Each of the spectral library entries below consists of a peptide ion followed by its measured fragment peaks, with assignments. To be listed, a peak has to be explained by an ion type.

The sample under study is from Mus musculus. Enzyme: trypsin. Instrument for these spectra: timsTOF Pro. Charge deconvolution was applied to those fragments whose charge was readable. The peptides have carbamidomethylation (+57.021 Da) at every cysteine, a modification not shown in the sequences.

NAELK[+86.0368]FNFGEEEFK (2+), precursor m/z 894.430
1787.845; I=100.0 <p>
1473.712; I=5.5 <y11>
1360.647; I=3.1 <y10>
1146.506; I=30.7 <y9>
1050.520; I=4.5 <b8>
1033.499; I=2.3 <b8-NH3>
999.442; I=23.0 <y8>
903.452; I=2.9 <b7>
885.399; I=17.1 <y7>
837.405; I=1.6 <y13(2+)>
801.896; I=3.3 <y12(2+)>
789.416; I=6.6 <b6>
772.389; I=2.6 <b6-NH3>
738.327; I=9.9 <y6>
681.315; I=1.5 <y5>
672.315; I=1.6 <y10-NH3(2+)>
642.345; I=25.0 <b5>
625.322; I=5.5 <b5-NH3>
624.336; I=1.5 <b5-H2O>
614.348; I=1.6 <a5>
552.263; I=3.3 <y4>
457.264; I=2.2 <int ELK[+86.0368]>
428.212; I=5.0 <b4>
423.219; I=1.4 <y3>
411.182; I=1.5 <b4-NH3>
315.129; I=8.5 <b3>
314.169; I=5.3 <int AEL>
Posterior probability: 0.90